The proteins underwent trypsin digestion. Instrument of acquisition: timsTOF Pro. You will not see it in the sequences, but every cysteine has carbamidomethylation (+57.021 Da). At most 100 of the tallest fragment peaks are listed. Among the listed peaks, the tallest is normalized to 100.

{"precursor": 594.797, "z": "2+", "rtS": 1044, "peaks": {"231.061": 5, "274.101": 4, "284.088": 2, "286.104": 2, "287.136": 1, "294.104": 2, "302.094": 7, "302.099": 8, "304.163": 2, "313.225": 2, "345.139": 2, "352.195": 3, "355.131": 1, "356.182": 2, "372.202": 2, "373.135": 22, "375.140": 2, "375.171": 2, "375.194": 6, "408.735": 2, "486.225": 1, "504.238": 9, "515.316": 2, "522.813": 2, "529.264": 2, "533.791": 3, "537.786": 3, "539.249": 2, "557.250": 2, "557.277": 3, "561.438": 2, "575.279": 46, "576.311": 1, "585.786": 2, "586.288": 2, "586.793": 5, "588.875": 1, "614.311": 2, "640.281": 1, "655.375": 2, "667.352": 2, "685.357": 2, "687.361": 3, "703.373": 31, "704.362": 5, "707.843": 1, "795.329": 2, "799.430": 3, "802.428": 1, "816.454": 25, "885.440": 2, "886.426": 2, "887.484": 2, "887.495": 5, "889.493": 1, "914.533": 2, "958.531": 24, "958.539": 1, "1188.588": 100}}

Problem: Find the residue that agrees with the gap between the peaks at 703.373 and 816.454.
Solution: It works out to 113.081, which fits leucine or isoleucine (L/I) (residue mass 113.084).

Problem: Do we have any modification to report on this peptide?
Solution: No, nothing to report.

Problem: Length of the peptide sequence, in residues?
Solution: 11 amino acid residues.

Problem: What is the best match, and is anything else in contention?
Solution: DDAALKAEAER (confidence 99%)

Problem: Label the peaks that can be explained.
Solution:
m/z 1188.59: precursor+
m/z 575.28: y5+
m/z 703.37: y6+
m/z 816.45: y7+
m/z 958.53: y9+
m/z 373.14: b4+
m/z 504.24: y4+
m/z 302.10: b3+
m/z 375.19: y3+
m/z 887.50: y8+
m/z 231.06: b2+
m/z 274.10: a3+
m/z 557.28: y5-H2O+
m/z 799.43: y7-NH3+
m/z 352.20: y6++
m/z 586.29: precursor-NH3++
m/z 408.74: y7++
m/z 345.14: a4+
m/z 667.35: b7-H2O+
m/z 614.31: b6+
m/z 885.44: b9+
m/z 284.09: b3-H2O+
m/z 585.79: precursor-H2O++
m/z 685.36: b7+
m/z 304.16: y2+
m/z 313.23: int(ALK)
m/z 355.13: b4-H2O+
m/z 287.14: y2-NH3+
m/z 486.23: b5+

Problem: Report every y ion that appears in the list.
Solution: y2, y3, y4, y5, y6, y7, y8 and y9.

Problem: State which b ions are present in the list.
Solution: b2, b3, b4, b5, b6, b7 and b9.